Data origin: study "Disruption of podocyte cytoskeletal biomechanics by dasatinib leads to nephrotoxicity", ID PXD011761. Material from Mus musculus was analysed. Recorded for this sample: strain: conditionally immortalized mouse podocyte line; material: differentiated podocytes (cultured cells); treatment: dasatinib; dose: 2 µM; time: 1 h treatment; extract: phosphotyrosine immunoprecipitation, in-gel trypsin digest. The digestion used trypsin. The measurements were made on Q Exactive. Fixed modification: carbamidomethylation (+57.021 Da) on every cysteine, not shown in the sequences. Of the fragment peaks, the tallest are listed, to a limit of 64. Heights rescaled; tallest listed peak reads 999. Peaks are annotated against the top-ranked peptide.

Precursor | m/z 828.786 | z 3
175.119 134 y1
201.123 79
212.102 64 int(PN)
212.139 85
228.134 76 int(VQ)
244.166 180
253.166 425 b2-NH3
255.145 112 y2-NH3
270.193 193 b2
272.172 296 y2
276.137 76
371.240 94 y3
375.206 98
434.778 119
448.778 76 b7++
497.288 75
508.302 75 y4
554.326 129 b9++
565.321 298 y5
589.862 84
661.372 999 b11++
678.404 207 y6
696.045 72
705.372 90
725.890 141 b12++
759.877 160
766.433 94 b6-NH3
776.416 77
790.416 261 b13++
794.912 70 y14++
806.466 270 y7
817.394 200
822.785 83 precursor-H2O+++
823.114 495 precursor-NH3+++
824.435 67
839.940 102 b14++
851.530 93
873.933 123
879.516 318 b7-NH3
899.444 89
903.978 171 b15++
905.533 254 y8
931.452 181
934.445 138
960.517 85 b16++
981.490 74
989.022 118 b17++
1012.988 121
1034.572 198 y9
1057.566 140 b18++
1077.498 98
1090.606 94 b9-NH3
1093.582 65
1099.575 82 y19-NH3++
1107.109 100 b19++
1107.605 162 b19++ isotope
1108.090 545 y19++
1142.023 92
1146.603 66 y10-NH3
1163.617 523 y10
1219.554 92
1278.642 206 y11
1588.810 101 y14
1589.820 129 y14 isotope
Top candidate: LRPRPYLPNVDEEVQIGHVPR - near certain, 98%
Modifications: none; Molecular formula: C111H178N34O31; Calculated mass: 2483.3397 Da; Cleavages seen: 14 of 20; From protein: Fibronectin (Fn1, P11276); Location: 2161-2181; Observed mass: 2483.336 Da